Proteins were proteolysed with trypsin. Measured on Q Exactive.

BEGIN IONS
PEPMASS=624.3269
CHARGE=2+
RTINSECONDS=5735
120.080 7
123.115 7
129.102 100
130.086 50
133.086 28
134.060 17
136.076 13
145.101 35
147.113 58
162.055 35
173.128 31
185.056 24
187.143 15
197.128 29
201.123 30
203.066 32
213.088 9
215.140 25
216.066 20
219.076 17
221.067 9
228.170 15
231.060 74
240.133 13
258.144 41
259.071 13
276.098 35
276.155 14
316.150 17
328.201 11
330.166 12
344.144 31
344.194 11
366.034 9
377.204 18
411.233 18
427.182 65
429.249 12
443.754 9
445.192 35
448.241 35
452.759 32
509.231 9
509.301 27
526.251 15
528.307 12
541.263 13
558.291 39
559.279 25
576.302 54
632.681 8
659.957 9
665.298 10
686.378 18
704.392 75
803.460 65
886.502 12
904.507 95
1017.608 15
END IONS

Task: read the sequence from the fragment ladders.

The uncharged mass of the precursor at m/z 624.3269 (2+) is 1246.639 Da.

Reading from the C-terminal end, the y series starts at water plus a proton (19.018):
y1 147.113: +128.095 = K
y2 276.155: +129.042 = E
y3 377.204: +101.049 = T
y4 448.241: +71.037 = A
y5 576.302: +128.061 = Q
y6 704.392: +128.090 = K
y7 803.460: +99.068 = V
y8 904.507: +101.047 = T
Remaining mass between the last y ion and MH+: 343.14 = residues left unassigned

Take a proton (1.007) as the start and read the b series from the N-terminus:
b2 231.060: +230.053 = tentatively D + D
b3 344.144: +113.084 = L/I
b4 445.192: +101.048 = T

That gives <gap 230.053>LTVKQATEK; these steps do not settle the rest. Any L could be I.

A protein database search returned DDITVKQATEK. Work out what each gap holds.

230.053 Da is DD, whose residues add up to 230.054.
Whole peptide: calculated 1246.640 Da, measured 1246.639.

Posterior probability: 99%
Peak assignments: 147.11 y1, 276.16 y2, 377.20 y3, 448.24 y4, 576.30 y5, 704.39 y6, 803.46 y7, 904.51 y8, 452.76 y8 2+, 509.30 y9 2+, 231.06 b2, 344.14 b3, 445.19 b4, 129.10 y1-H2O, 130.09 y1-NH3, 258.14 y2-H2O, 558.29 y5-H2O, 559.28 y5-NH3, 686.38 y6-H2O, 886.50 y8-H2O, 443.75 y8-H2O 2+, 427.18 b4-H2O, 526.25 b5-H2O, 203.07 a2, 316.15 a3, 173.13 internal TV-CO, 187.14 internal IT-CO, 197.13 internal IT-H2O, 201.12 internal TV, 215.14 internal IT, 228.17 internal VK, 330.17 internal DIT